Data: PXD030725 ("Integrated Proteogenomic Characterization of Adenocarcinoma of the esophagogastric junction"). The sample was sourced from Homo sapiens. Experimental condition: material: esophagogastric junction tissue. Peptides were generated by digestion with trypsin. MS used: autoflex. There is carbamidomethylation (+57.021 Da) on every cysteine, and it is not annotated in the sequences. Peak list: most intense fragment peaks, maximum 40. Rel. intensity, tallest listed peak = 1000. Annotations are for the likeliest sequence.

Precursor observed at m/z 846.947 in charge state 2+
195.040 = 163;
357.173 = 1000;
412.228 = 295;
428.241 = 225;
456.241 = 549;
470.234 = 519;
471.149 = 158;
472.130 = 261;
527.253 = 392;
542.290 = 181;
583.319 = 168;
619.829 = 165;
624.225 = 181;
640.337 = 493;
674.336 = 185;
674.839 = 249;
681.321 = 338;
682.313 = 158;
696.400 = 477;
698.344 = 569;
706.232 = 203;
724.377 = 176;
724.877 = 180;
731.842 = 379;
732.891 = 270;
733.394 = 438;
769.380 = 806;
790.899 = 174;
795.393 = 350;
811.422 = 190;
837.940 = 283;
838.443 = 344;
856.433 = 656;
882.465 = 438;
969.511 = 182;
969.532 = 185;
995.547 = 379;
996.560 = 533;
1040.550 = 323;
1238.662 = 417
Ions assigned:
412.228: y3
527.253: y4
640.337: y5
769.380: y6
882.465: y7
995.547: y8
732.891: y12(2+)
357.173: b3
456.241: b4
698.344: b6
811.422: b7
724.377: y12-NH3(2+)
681.321: b6-NH3
837.940: p-H2O(2+)
470.234: int. QVNQ
724.877: y12-NH3(2+) M+1
733.394: y12(2+) M+1
838.443: p-H2O(2+) M+1
Assignment: IDQVNQLLELDHQK (confident, 99%)
Elemental formula: C73H121N21O25 | Theoretical neutral mass: 1691.8842 Da | Share of listed intensity explained: 56% | Protein: COP9 signalosome complex subunit 2 (COPS2, P61201) | Location: 402-415 | Protein's organism: Homo sapiens | Order not fixed by the main ion series: I1-D2, N5-Q6, H12-K14